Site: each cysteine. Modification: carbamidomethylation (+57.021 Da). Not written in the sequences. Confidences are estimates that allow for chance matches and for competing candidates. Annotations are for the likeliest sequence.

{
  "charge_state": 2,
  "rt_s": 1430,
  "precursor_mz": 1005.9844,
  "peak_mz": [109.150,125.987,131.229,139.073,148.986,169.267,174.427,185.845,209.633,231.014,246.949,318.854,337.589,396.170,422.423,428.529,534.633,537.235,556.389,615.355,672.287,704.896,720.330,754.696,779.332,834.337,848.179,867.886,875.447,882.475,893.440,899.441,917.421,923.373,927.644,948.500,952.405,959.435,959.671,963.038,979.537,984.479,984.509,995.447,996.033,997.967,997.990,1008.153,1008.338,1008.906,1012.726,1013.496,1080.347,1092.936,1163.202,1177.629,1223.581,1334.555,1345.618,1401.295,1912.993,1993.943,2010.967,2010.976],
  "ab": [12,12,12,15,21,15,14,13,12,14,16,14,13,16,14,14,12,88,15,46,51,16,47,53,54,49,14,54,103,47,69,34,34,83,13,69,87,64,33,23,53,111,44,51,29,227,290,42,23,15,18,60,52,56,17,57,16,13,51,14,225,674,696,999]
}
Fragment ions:
834.34: b7
882.48: y9
979.54: y10
1177.63: y12
2010.97: parent
Match: QPAQELS(ph)PTPGGTAHQALK, probability 60%
Measured neutral mass: 2009.954 Da

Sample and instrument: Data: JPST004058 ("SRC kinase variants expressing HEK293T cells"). Material from Homo sapiens was analysed. Experimental condition: strain: HEK293T; material: cell lysate; extract: TiO2 phosphopeptide enrichment. Peptides were produced with trypsin as the protease.